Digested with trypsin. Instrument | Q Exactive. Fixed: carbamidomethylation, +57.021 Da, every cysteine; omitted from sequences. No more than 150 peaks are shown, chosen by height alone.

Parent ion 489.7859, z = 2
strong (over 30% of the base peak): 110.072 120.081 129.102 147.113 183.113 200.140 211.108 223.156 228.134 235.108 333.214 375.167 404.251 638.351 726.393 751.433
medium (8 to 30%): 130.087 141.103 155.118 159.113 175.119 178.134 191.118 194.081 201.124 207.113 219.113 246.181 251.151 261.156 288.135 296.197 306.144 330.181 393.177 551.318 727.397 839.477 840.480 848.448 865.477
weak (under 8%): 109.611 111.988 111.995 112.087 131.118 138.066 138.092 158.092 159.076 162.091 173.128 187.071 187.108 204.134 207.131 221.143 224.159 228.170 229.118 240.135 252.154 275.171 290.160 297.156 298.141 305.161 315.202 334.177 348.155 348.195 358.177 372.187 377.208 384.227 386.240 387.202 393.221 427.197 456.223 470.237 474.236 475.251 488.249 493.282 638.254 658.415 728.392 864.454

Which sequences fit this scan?
1. LNISFASVK (confidence 99%)

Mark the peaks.
120.081 F immonium; 129.102 y1-H2O; 130.087 y1-NH3; 147.113 y1; 159.076 int. AS; 159.113 int. SV-CO; 173.128 int. IS-CO; 183.113 int. IS-H2O; 187.108 int. SV; 191.118 int. FA-CO; 200.140 a2; 201.124 int. IS; 207.113 int. SF-CO; 211.108 b2-NH3; 219.113 int. FA; 228.134 b2; 228.170 y2-H2O; 235.108 int. SF; 246.181 y2; 288.135 int. SFA-H2O; 306.144 int. SFA; 315.202 y3-H2O; 330.181 int. ISF-H2O; 333.214 y3; 348.195 int. ISF; 386.240 y4-H2O; 393.177 int. SFAS; 404.251 y4; 551.318 y5; 638.351 y6; 751.433 y7; 848.448 y8-NH3; 865.477 y8